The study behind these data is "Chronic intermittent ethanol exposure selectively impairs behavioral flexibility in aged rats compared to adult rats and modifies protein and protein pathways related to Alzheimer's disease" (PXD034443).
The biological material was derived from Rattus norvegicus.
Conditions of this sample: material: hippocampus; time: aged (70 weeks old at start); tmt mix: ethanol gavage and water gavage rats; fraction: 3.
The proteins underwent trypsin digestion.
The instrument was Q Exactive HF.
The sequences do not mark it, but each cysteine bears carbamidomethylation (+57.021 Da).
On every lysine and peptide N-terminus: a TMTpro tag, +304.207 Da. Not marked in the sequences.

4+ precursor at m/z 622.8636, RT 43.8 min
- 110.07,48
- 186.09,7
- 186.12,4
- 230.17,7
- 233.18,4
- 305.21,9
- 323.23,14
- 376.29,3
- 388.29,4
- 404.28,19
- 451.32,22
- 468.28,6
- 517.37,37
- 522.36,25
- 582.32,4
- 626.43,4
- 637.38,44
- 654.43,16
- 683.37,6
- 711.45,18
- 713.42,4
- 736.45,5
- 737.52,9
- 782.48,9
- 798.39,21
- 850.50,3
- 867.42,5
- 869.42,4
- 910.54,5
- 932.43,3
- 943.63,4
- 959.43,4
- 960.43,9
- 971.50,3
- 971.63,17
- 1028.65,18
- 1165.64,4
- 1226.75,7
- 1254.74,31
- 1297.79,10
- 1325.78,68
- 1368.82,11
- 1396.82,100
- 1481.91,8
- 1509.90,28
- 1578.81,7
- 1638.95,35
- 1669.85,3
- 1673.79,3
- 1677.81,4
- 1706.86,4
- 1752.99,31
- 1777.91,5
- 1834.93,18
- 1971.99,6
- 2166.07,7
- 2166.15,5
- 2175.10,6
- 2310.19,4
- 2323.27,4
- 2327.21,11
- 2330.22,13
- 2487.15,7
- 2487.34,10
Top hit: KPHGPEAALENVDAK
Reliability: secure, 99%
PTMs: only the fixed ones; Bond coverage: 12 of 14; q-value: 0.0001; From protein: E3 ubiquitin-protein ligase CBL-B (Cblb, Q8K4S7); Residues: 877-891; Order not fixed by the main ion series: P2-H3, P5-E6
Labelled peaks:
imm H 110.07
tag ion 305.21
y1 451.32
y2 522.36
y3 637.38
y4 736.45
b1 737.52
y5 850.50
a3 943.63
b3 971.63
b4 1028.65
a6 1226.75
b6 1254.74
a7 1297.79
b7 1325.78
a8 1368.82
b8 1396.82
a9 1481.91
b9 1509.90
b10 1638.95
b11 1752.99